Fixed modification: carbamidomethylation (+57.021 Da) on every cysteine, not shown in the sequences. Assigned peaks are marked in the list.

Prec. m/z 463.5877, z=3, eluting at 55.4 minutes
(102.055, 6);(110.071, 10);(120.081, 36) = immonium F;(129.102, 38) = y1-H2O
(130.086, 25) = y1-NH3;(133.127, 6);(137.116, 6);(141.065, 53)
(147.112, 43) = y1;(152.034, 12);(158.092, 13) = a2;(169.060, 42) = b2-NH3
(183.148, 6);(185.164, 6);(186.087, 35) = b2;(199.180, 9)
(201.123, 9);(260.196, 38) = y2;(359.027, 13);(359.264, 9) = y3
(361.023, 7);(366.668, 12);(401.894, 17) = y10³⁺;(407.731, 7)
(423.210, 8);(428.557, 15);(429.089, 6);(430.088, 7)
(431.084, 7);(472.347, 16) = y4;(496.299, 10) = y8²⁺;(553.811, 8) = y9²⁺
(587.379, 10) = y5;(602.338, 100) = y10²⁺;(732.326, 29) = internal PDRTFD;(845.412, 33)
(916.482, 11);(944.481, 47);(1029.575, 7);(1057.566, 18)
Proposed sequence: ANPDRTFDLVLK
Reliability: near certain
Formula: C62H101N17O19 | Monoisotopic mass: 1387.7460 Da | Protein: DENN domain-containing protein 1B (DENND1B, Q6P3S1) | Residues: 7-18 | Species: Homo sapiens | Stretches of unproven order: A1-N2, R5-F7

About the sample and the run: Sample origin: Homo sapiens. Recorded for this sample: extract: whole proteome; method: triplex SILAC (light/medium/heavy), basic reversed-phase fractionation, Q Exactive; silac mix: light lenalidomide 1 uM, medium lenalidomide 10 uM, heavy DMSO; fraction: 06. The digest was prepared with trypsin. Dissociation method: HCD.